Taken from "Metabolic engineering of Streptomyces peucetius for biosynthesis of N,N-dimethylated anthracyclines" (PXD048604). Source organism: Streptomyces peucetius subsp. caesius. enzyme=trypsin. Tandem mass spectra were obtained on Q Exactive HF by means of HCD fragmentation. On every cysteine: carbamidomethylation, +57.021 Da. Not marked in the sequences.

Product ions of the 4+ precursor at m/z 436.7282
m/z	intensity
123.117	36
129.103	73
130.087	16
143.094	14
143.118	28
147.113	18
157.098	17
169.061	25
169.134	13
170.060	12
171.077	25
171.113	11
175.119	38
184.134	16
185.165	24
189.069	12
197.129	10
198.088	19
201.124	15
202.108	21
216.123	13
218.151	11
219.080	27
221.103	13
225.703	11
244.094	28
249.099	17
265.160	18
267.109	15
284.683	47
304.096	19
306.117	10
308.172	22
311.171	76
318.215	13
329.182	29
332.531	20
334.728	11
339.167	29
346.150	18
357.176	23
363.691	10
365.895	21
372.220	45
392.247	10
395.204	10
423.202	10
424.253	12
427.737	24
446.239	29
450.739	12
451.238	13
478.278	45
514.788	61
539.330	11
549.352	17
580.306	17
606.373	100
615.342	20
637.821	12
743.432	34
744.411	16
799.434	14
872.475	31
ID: EGGLIDMGVEHGFVRK (99%)
Mods: none
Calculated monoisotopic mass: 1742.8774 Da
Mass error: +3.6 ppm
Explained intensity: 41%
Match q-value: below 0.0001
Order not shown by the fragments: E1-G3, G8-V9, F13-R15
What each peak is: y1 = 147.113; y4 = 549.352; y5 = 606.373; y6 = 743.432; y6++ = 372.220; y7 = 872.475; y9++ = 514.788; y10++ = 580.306; y11++ = 637.821; b3 = 244.094; b4 = 357.176; y1-H2O = 129.103; y1-NH3 = 130.087; y7-H2O++ = 427.737; b2-H2O = 169.061; b4-H2O = 339.167; a4 = 329.182; int DMG = 304.096; int GVEH = 423.202